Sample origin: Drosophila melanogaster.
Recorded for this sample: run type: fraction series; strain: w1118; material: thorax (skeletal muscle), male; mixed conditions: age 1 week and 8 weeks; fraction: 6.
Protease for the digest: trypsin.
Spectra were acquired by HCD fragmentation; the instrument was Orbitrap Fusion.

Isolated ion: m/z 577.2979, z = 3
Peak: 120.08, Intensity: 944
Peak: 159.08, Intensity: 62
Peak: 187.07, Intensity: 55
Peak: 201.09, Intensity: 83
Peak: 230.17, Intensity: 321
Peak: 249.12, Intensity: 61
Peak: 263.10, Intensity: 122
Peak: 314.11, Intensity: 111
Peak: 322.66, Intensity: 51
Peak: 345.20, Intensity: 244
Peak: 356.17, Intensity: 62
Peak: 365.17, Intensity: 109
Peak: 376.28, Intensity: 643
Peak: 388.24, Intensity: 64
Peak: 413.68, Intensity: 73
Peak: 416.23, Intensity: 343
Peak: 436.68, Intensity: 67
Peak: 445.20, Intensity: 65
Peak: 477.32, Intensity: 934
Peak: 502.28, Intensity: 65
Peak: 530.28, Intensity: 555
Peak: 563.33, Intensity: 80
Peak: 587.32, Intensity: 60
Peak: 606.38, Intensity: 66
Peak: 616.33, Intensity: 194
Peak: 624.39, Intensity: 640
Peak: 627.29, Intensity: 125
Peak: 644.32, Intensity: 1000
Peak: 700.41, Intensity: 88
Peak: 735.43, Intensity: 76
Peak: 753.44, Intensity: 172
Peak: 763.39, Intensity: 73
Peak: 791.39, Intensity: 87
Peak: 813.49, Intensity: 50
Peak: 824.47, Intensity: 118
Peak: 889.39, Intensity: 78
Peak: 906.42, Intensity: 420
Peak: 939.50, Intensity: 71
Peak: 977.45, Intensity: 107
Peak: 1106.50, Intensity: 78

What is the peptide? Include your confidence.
{"[+229.1629]-DANNFDAEFTK[+229.1629]": "99%"}

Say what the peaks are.
y(1) (376.28) | y(2) (477.32) | y(3) (624.39) | y(4) (753.44) | y(5) (824.47) | y(6) (939.50) | b(1) (345.20) | b(2) (416.23) | b(3) (530.28) | b(4) (644.32) | b(5) (791.39) | b(6) (906.42) | b(7) (977.45) | b(8) (1106.50) | y(3)-18 (606.38) | y(4)-18 (735.43) | b(4)-17 (627.29) | b(6)-17 (889.39) | a(2) (388.24) | a(3) (502.28) | a(4) (616.33) | a(5) (763.39) | int(DA-28) (159.08) | int(DA) (187.07) | int(AE) (201.09) | int(FT) (249.12) | int(FD) (263.10) | F immonium (120.08) | whole tag (230.17)
Likely co-fragmented peptide: [+229.1629]-EEVIIVQQPPPPR/3 at m/z 577.67, with y(5) (563.33) | b(3) (587.32) | b(4) (700.41) | b(5) (813.49)